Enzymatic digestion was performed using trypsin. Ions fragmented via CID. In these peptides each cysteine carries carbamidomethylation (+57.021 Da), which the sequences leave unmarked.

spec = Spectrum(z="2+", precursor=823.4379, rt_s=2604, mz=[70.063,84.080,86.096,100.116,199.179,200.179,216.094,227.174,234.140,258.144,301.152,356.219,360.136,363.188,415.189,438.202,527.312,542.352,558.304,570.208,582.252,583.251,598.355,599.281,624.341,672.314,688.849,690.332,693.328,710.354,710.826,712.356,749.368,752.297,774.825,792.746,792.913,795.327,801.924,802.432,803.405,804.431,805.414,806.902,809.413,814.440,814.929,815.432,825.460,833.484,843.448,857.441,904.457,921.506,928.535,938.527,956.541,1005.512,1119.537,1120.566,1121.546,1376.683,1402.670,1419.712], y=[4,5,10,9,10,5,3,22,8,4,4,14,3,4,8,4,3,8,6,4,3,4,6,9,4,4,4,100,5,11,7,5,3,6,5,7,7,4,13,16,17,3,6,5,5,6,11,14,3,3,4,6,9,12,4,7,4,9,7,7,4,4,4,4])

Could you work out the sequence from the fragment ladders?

Taking the precursor at m/z 823.4379 with its charge of 2+, we get a neutral mass of 1644.861 Da.

Starting from water plus a proton (19.018), the y series reads from the C-terminus:
y2 234.140: +215.122 = maybe K + S; order not shown
y3 363.188: +129.048 = E
y ion 690.332: +327.144 = a stretch that the mass alone does not identify
y ion 803.405: +113.073 = L/I
y ion 904.457: +101.052 = T
y ion 1005.512: +101.055 = T
y ion 1119.537: +114.025 = N
Final y -> MH+: 526.33 = a stretch that the mass alone does not identify

In the b series, reading runs from the N-terminus and begins at a proton (1.007):
b2 227.174: +226.167 = a gap consistent with L/I + L/I
b3 356.219: +129.045 = E
b4 527.312: +171.093 = K(+43.01)
b ion 843.448: +316.136 = maybe C(+57.02) + R; order not shown
b ion 956.541: +113.093 = L/I

Sequence with mass gaps: <226.167>EK(carb)NTTL<327.144>E<215.122>. Leu and Ile weigh the same, so both are written L.

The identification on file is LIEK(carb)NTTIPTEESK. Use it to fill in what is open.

226.167 = LI (calculated 226.168)
327.144 = PTE (calculated 327.143)
215.122 = SK (calculated 215.127)
Its calculated mass is 1644.857 Da, and the precursor gives 1644.861.

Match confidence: 90%
Annotation: 70.06 is Imm-P, 84.08 is Imm-K-NH3, 86.10 is Imm-L/I, 199.18 is a2, 227.17 is b2, 234.14 is y2, 301.15 is int(EK(carb)), 356.22 is b3, 360.14 is int(TEE), 363.19 is y3, 527.31 is b4, 624.34 is b5-NH3, 672.31 is y6-H2O, 690.33 is y6, 710.35 is y12++, 803.41 is y7, 814.44 is precursor-H2O++, 814.93 is precursor-NH3++, 815.43 is precursor-NH3++ 13C, 825.46 is b7-H2O, 843.45 is b7, 904.46 is y8, 938.53 is b8-H2O, 956.54 is b8, 1005.51 is y9, 1119.54 is y10, 1402.67 is y12-NH3, 1419.71 is y12